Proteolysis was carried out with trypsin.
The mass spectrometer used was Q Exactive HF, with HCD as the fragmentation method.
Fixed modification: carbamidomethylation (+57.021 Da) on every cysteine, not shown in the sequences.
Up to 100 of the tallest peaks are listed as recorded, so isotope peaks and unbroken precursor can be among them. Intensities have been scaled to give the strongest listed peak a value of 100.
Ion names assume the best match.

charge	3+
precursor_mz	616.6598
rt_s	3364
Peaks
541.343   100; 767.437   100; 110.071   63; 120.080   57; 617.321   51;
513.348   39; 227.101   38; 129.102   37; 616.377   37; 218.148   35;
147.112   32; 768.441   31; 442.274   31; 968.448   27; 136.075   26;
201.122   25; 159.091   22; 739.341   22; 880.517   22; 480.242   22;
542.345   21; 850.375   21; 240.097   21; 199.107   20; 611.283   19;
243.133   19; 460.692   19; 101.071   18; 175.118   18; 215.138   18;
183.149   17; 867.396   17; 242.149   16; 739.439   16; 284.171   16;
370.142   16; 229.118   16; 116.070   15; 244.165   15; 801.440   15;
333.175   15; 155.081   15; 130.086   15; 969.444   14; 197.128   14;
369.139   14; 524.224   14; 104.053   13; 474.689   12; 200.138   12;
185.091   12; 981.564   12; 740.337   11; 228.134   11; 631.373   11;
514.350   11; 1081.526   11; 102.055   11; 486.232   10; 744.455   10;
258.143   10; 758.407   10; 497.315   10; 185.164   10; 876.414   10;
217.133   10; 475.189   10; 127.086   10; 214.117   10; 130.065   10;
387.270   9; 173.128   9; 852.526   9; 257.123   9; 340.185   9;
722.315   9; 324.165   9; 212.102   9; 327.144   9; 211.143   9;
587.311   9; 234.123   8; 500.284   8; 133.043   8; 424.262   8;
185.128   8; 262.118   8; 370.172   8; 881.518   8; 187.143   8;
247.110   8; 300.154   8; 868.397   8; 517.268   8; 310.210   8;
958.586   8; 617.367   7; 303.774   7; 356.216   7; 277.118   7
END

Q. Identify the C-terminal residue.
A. Lysine (K).

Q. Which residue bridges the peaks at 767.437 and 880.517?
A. The difference is 113.080, which corresponds to leucine or isoleucine (L/I), residue mass 113.084.

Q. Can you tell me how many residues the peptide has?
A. 16 residues.

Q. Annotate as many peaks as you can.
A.
  101.071 Q immonium
  102.055 E immonium
  104.053 M immonium
  120.080 F immonium
  129.102 y1-H2O+
  130.086 y1-NH3+
  147.112 y1+
  200.138 y2-H2O+
  201.122 y2-NH3+
  218.148 y2+
  333.175 y3+
  340.185 internal-PEL
  370.172 y6++
  424.262 b4-H2O+
  442.274 b4+
  480.242 y4+
  513.348 a5+
  514.350 a5+ M+1
  541.343 b5+
  542.345 b5+ M+1
  611.283 y5+
  722.315 y6-NH3+
  739.341 y6+
  739.439 a7+
  758.407 b13++
  767.437 b7+
  768.441 b7+ M+1
  850.375 y7-NH3+
  852.526 a8+
  867.396 y7+
  868.397 y7+ M+1
  880.517 b8+
  881.518 b8+ M+1
  968.448 y8+
  969.444 y8+ M+1
  981.564 b9+
  1081.526 y9+

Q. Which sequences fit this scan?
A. RALTVPELTQQMFDAK (secure, 99%)

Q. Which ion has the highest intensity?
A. m/z 541.343, ion b5+, the first 5 residues (RALTV), charge 1+.

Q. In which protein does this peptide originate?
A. Tubulin beta chain (LOC116303497, A0A6P8IPW0, Actinia tenebrosa), residues 282 to 297 (not unique: other genes encoding it, 3).